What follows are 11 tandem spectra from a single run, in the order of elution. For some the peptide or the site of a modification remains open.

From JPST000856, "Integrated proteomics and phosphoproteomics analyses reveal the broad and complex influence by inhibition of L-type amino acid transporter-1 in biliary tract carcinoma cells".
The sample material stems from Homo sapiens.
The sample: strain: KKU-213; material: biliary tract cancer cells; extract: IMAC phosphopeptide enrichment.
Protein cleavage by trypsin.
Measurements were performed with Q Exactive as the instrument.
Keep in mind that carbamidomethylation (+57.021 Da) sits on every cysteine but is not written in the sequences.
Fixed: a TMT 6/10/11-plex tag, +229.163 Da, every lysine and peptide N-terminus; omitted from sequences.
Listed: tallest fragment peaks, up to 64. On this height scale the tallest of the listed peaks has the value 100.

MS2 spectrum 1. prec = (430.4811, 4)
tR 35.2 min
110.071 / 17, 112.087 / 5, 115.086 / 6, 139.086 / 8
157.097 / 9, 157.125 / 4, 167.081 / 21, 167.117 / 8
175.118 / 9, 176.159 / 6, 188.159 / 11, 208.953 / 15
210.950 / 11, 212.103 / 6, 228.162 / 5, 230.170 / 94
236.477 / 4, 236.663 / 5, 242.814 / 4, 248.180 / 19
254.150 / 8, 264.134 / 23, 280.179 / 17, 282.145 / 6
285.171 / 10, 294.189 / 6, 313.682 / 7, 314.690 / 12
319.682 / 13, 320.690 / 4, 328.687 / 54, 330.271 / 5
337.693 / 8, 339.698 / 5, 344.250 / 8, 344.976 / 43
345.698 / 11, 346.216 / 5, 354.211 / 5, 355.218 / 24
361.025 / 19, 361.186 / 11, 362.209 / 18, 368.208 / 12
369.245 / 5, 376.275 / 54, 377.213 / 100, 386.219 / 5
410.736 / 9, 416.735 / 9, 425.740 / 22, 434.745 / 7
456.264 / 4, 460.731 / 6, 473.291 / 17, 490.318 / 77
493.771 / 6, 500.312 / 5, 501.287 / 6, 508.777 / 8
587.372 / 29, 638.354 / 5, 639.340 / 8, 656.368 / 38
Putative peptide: RNS(ph)SPPPSPNK 0.50; alternatively RNSS(ph)PPPSPNK 0.45
The doubt is over which residue is modified.
From protein: Plasma membrane calcium-transporting ATPase 1 (ATP2B1, P20020) | Position in protein: 1175-1185
Fragment matches (top candidate): R-NH3 immonium = 112.087, int PN = 212.103, intact tag = 230.170, int SPP-H2O = 264.134, int SPP = 282.145, b3-H3PO4++ = 285.171, y3++ = 294.189, b4-H3PO4++ = 328.687, y1 = 376.275, b5-H3PO4++ = 377.213, b6-H3PO4++ = 425.740, y2-NH3 = 473.291, y2 = 490.318, b2 = 500.312, y3 = 587.372, b4-H3PO4 = 656.368

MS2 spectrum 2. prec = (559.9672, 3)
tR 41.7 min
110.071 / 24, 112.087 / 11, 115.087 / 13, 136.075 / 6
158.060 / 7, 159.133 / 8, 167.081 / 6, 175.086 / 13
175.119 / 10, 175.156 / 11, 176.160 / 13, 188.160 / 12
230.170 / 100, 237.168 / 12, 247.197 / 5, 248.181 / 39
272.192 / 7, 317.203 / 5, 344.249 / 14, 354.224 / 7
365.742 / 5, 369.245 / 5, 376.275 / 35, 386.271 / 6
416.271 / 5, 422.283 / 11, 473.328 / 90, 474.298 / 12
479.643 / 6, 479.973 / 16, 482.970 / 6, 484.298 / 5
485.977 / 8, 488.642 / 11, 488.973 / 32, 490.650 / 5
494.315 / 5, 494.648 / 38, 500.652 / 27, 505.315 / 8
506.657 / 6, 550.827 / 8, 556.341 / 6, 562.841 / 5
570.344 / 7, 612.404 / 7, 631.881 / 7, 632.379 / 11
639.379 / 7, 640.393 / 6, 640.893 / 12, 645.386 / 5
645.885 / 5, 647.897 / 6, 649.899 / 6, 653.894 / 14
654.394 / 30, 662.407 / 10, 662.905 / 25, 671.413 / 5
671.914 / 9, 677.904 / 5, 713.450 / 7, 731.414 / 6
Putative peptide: RTS(ph)T(ph)LTRPK 0.45; alternatively RT(ph)ST(ph)LTRPK 0.40; alternatively RT(ph)S(ph)TLTRPK 0.10
The doubt is over which residue is modified.
From protein: SH3 and PX domain-containing protein 2A (SH3PXD2A, Q5TCZ1) | Position in protein: 513-521
Fragment matches (top candidate): R-NH3 immonium = 112.087, intact tag = 230.170, y2++ = 237.168, y4++ = 365.742, y1 = 376.275, b1 = 386.271, y5++ = 422.283, y2 = 473.328, b3-H3PO4 = 556.341, y3-NH3 = 612.404, y4-NH3 = 713.450

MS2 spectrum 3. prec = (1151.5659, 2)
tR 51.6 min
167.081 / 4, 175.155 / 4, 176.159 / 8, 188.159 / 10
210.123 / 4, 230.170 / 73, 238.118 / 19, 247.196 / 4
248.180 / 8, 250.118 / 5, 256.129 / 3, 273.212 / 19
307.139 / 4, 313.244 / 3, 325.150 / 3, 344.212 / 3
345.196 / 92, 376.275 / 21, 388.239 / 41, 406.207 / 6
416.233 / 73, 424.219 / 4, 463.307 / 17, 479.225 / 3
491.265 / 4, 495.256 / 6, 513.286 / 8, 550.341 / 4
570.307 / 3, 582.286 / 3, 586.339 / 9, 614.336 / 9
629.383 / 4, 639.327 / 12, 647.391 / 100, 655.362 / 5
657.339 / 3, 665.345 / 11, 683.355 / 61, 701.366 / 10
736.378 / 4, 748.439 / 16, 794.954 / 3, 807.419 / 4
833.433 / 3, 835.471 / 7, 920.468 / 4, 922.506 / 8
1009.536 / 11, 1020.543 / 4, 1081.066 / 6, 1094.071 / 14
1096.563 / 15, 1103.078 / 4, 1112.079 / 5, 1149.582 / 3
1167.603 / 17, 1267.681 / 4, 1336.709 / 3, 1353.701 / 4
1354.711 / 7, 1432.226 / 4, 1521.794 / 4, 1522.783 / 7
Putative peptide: DAPTS(ph)PASVASSSSTPSSK 0.98
Precursor mass error: +1.3 ppm | From protein: Transducin-like enhancer protein 3 (TLE3, Q04726) | Position in protein: 282-300 | Order not shown by the fragments: P6-A7, S8-V9
Fragment matches: intact tag = 230.170, int PAS-H2O = 238.118, int PAS = 256.129, b1 = 345.196, y1 = 376.275, a2 = 388.239, b2 = 416.233, y2 = 463.307, b3 = 513.286, y3 = 550.341, a4 = 586.339, b4 = 614.336, y4-H2O = 629.383, y4 = 647.391, b5-H3PO4 = 683.355, y5 = 748.439, y6 = 835.471, y7 = 922.506, y8 = 1009.536, y9 = 1096.563, y10 = 1167.603, y12 = 1353.701, y12 iso1 = 1354.711, y14 = 1521.794

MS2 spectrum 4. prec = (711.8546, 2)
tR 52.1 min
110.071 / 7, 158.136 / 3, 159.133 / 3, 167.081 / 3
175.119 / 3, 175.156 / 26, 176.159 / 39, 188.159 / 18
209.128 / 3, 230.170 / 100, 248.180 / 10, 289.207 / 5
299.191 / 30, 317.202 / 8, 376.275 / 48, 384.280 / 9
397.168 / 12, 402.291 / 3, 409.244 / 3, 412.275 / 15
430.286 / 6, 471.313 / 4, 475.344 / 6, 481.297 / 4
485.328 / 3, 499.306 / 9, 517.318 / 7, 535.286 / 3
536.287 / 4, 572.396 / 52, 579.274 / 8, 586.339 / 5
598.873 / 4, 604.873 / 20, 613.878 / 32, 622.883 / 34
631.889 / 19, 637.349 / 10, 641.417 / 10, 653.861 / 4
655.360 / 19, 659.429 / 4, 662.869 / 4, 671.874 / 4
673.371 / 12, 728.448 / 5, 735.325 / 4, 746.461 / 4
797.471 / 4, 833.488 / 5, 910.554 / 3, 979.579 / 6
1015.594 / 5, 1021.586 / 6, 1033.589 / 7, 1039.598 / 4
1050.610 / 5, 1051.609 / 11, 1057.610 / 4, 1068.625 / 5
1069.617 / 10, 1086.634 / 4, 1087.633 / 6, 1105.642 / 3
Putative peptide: S(ph)LSSS(ph)PVK 0.55; alternatively SLS(ph)SS(ph)PVK 0.25; alternatively SLSS(ph)S(ph)PVK 0.05; alternatively S(ph)LSS(ph)SPVK 0.05
The doubt is over which residue is modified.
From protein: Cdc42 effector protein 4 (CDC42EP4, Q9H3Q1) | Position in protein: 138-145
Fragment matches (top candidate): intact tag = 230.170, y1 = 376.275, b1 = 397.168, b2-H3PO4 = 412.275, y2 = 475.344, b3-H3PO4 = 499.306, y3 = 572.396, b3-H2O = 579.274, b4-H3PO4 = 586.339, y4-H3PO4 = 641.417, precursor-H3PO4++ = 662.869, y5-H3PO4 = 728.448

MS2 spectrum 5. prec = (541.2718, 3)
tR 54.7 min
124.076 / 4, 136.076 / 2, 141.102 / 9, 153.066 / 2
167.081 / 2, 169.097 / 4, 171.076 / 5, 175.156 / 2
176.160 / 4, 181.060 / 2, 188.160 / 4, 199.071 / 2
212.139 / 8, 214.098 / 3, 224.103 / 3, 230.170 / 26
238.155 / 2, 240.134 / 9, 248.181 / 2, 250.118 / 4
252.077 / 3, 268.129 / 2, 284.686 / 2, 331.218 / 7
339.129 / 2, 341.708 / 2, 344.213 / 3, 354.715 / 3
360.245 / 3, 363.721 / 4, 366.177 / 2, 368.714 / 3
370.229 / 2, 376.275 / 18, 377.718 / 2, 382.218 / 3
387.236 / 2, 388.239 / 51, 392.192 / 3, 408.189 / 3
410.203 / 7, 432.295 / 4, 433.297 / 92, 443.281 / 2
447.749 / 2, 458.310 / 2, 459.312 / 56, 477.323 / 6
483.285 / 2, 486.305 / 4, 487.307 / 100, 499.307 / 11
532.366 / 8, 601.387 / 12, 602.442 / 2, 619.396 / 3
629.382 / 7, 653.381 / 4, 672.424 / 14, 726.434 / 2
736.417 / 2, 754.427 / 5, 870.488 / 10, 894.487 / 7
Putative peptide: TGVPS(ph)TAS(ph)VGK 0.90; alternatively TGVPST(ph)AS(ph)VGK 0.10
The doubt is over which residue is modified.
Precursor mass error: +0.3 ppm | From protein: Protein ITPRID2 (ITPRID2, P28290) | Position in protein: 1127-1137 | Order not shown by the fragments: P4-S8
Fragment matches (top candidate): intact tag = 230.170, b1 = 331.218, a2 = 360.245, b2-H2O = 370.229, y1 = 376.275, y6-H3PO4++ = 387.236, b2 = 388.239, y2 = 433.297, a3 = 459.312, b3 = 487.307, y3 = 532.366, y4-H3PO4 = 601.387, b5-H3PO4 = 653.381, y5-H3PO4 = 672.424, b6-H3PO4 = 754.427

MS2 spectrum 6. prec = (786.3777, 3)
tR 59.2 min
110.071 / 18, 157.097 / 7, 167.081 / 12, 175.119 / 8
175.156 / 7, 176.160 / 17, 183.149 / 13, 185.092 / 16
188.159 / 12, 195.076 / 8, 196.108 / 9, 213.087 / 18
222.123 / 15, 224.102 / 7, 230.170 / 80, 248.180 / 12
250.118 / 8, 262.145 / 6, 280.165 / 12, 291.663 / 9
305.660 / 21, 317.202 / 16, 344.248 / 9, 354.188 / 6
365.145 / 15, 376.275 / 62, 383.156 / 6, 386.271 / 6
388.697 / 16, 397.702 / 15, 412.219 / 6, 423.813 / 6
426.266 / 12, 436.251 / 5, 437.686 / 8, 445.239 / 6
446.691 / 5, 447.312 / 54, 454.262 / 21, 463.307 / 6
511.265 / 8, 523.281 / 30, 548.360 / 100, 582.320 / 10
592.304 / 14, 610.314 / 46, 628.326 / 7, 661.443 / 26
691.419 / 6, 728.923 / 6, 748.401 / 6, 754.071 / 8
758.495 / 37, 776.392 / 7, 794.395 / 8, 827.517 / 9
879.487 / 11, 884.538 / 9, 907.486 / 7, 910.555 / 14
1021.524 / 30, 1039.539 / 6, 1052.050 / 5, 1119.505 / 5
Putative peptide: SHS(ph)SPSLNPDTS(ph)PITAK 0.70; alternatively SHSS(ph)PSLNPDTS(ph)PITAK 0.20; alternatively SHS(ph)SPSLNPDT(ph)SPITAK 0.05
The doubt is over which residue is modified.
From protein: PH and SEC7 domain-containing protein 3 (PSD3, Q9NYI0) | Position in protein: 1009-1025
Fragment matches (top candidate): H immonium = 110.071, int SP-CO = 157.097, int SP-H2O = 167.081, int SP = 185.092, int PD = 213.087, intact tag = 230.170, b3-H3PO4++ = 262.145, b4-H3PO4++ = 305.660, b1 = 317.202, b5-H3PO4++ = 354.188, y1 = 376.275, b6-H3PO4++ = 397.702, int PSLN = 412.219, a2 = 426.266, b2-H2O = 436.251, b6-H2O++ = 437.686, b6++ = 446.691, y2 = 447.312, b2 = 454.262, b8-H3PO4++ = 511.265, b3-H3PO4 = 523.281, y3 = 548.360, b4-H3PO4 = 610.314, y4 = 661.443, y5 = 758.495, b6-H3PO4 = 794.395, y6-H3PO4 = 827.517, b7-H3PO4 = 907.486, b8-H3PO4 = 1021.524, b8 = 1119.505

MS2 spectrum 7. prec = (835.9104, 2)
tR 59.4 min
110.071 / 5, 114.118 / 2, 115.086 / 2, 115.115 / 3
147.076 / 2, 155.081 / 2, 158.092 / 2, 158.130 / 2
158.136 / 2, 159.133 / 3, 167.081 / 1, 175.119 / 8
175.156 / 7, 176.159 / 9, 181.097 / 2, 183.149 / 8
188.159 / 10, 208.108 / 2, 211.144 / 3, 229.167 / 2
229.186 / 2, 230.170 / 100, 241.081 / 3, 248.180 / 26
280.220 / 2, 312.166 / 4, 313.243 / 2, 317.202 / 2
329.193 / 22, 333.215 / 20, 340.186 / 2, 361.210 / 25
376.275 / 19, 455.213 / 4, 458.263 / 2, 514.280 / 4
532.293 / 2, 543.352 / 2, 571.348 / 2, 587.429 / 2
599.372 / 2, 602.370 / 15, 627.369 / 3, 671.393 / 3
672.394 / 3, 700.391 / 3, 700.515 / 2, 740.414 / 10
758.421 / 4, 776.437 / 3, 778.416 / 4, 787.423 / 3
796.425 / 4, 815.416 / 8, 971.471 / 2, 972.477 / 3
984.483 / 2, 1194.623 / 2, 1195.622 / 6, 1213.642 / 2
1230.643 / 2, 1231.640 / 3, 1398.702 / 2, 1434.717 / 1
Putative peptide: MPIEDSS(ph)PEK 0.90; alternatively MPIEDS(ph)SPEK 0.10
The doubt is over which residue is modified.
Precursor mass error: +1.4 ppm | From protein: Nuclear receptor corepressor 1 (NCOR1, O75376) | Position in protein: 1190-1199 | Order not shown by the fragments: S6-S7, P8-E9
Fragment matches (top candidate): intact tag = 230.170, a1 = 333.215, int PIE = 340.186, b1 = 361.210, y1 = 376.275, int PIED = 455.213, b2 = 458.263, a3 = 543.352, b3 = 571.348, y3 = 602.370, y4-H3PO4 = 671.393, a4 = 672.394, b4 = 700.391, y5-H3PO4 = 758.421, a5 = 787.423, b5 = 815.416, b7-H3PO4 = 971.471

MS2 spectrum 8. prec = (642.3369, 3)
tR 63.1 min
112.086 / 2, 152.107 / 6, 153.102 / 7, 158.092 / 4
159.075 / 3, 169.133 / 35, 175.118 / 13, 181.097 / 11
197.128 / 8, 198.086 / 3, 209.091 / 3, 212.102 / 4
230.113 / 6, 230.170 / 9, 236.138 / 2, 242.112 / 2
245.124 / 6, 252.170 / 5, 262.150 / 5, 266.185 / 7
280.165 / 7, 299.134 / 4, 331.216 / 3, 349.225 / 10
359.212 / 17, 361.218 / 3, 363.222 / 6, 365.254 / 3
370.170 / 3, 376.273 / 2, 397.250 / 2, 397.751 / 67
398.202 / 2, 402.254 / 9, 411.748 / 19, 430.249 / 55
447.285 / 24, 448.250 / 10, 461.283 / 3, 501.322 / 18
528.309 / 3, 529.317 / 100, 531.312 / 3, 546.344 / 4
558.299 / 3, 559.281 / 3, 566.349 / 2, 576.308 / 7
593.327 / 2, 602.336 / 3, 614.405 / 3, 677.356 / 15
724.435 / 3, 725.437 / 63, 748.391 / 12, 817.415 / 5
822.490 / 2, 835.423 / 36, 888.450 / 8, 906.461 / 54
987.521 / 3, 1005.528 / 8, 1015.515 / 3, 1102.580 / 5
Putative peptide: EAVIT(ph)PVASATQSVSR 0.99
Precursor mass error: +1.0 ppm | From protein: Retinoblastoma-like protein 1 (RBL1, P28749) | Position in protein: 381-396 | Order not shown by the fragments: I4-T5
Fragment matches: R-NH3 immonium = 112.086, y1-NH3 = 158.092, int AS = 159.075, int PV-CO = 169.133, y1 = 175.118, int PV = 197.128, int TQ-H2O = 212.102, int TQ = 230.113, intact tag = 230.170, y2-NH3 = 245.124, y2 = 262.150, a1 = 331.216, b1 = 359.212, y3 = 361.218, a2 = 402.254, b2 = 430.249, y4 = 448.250, a3 = 501.322, b3 = 529.317, y5-H2O = 558.299, y5-NH3 = 559.281, y5 = 576.308, y6 = 677.356, b5-H3PO4 = 725.437, y7 = 748.391, y8-H2O = 817.415, b6-H3PO4 = 822.490, y8 = 835.423, y9-H2O = 888.450, y9 = 906.461, y10-H2O = 987.521, y10 = 1005.528, y11 = 1102.580

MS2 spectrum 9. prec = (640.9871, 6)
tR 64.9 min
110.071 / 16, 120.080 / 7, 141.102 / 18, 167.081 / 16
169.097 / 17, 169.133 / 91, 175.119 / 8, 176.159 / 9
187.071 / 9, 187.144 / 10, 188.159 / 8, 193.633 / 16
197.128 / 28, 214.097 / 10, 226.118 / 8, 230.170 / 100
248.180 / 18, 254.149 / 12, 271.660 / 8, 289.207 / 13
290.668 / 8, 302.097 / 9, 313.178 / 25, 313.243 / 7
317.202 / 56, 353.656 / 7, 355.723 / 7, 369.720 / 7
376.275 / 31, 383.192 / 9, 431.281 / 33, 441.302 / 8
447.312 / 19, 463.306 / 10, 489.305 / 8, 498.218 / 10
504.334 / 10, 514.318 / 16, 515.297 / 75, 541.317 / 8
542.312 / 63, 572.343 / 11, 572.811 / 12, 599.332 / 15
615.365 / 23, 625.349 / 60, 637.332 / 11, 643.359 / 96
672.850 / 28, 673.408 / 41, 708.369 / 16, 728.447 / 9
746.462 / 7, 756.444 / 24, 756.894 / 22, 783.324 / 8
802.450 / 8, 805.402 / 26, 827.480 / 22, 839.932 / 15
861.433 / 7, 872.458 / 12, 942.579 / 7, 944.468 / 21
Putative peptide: SPQTLAPVGEDAMKT(ph)PS(ph)PAAEDAREPEAK 0.99
Precursor mass error: +3.3 ppm | From protein: Symplekin (SYMPK, Q92797) | Position in protein: 1243-1271 | Order not shown by the fragments: P2-Q3, P7-S17, A23-R24, P26-E27
Fragment matches: int AP-CO = 141.102, int AP = 169.097, int PV-CO = 169.133, int GE = 187.071, int PV = 197.128, int PQ = 226.118, intact tag = 230.170, int PVG = 254.149, a1 = 289.207, int GED = 302.097, b1 = 317.202, y1 = 376.275, int PVGE = 383.192, y2 = 447.312, int MK = 489.305, int PVGED = 498.218, a3 = 514.318, y7++ = 515.297, b3 = 542.312, y8++ = 572.811, a4 = 615.365, b4-H2O = 625.349, y9++ = 637.332, b4 = 643.359, y10++ = 672.850, y4 = 673.408, y11++ = 708.369, a5 = 728.447, b5 = 756.444, y12++ = 756.894, y5 = 802.450, b6 = 827.480, y14-H3PO4++ = 839.932

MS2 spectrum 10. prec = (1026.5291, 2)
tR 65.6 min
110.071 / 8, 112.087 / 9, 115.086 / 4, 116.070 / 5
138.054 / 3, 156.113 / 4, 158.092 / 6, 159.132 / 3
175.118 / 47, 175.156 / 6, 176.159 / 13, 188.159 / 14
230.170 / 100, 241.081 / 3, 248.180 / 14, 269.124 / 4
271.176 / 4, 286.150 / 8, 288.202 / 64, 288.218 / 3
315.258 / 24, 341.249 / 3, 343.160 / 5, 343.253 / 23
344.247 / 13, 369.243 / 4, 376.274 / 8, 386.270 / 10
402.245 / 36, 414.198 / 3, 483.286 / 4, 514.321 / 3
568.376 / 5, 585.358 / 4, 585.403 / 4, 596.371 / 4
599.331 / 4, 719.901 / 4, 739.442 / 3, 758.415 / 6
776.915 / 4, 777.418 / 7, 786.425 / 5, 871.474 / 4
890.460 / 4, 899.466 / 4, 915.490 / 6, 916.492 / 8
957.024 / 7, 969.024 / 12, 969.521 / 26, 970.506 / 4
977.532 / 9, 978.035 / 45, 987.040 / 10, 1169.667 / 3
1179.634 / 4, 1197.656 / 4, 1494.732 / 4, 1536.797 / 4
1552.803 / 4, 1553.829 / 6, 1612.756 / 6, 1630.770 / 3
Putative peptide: RNLGSINT(ph)ELQDVQR 0.55; alternatively RNLGS(ph)INTELQDVQR 0.35
The doubt is over which residue is modified.
From protein: Vesicle-trafficking protein SEC22b (SEC22B, O75396) | Position in protein: 133-147
Fragment matches (top candidate): R-NH3 immonium = 112.087, y1-NH3 = 158.092, y1 = 175.118, intact tag = 230.170, y2-NH3 = 286.150, int QDV = 343.160, b1 = 386.270, y3 = 402.245, b2-NH3 = 483.286, a3 = 585.403, b3-NH3 = 596.371, b5-H2O = 739.442, y6 = 758.415, b12-H3PO4++ = 776.915, y8-H3PO4 = 970.506, precursor-H3PO4++ = 977.532, b12-H3PO4 = 1552.803

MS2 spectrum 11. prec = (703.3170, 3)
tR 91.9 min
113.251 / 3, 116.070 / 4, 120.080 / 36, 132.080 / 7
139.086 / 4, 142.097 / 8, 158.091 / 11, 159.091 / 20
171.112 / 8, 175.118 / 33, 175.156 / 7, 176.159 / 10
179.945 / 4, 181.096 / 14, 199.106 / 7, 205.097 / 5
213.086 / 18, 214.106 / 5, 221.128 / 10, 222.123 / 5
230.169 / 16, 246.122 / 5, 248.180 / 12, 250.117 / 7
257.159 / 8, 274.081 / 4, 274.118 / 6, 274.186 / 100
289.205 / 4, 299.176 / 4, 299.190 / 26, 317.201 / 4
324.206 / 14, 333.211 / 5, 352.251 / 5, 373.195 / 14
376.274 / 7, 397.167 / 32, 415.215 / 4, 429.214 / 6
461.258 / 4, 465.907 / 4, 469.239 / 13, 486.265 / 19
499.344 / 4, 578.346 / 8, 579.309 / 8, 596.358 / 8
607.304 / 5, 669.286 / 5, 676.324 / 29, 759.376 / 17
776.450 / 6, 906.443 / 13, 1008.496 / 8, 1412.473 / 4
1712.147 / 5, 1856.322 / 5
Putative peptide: S(ph)PLSPTET(ph)FSWPDVR 0.40; alternatively S(ph)PLSPT(ph)ETFSWPDVR 0.35; alternatively S(ph)PLS(ph)PTETFSWPDVR 0.20
The doubt is over which residue is modified.
From protein: Pleckstrin homology domain-containing family G member 3 (PLEKHG3, A1L390) | Position in protein: 1037-1051
Fragment matches (top candidate): F immonium = 120.080, y1-NH3 = 158.091, W immonium = 159.091, int PT-CO = 171.112, y1 = 175.118, int PT-H2O = 181.096, int PT = 199.106, int PD = 213.086, intact tag = 230.169, int SW-CO = 246.122, y2-NH3 = 257.159, int SW = 274.118, y2 = 274.186, b1 = 397.167, y4-NH3 = 469.239, y4 = 486.265, a3 = 579.309, b4-H3PO4 = 596.358, b3 = 607.304, b4-H2O = 676.324, y6 = 759.376, y7 = 906.443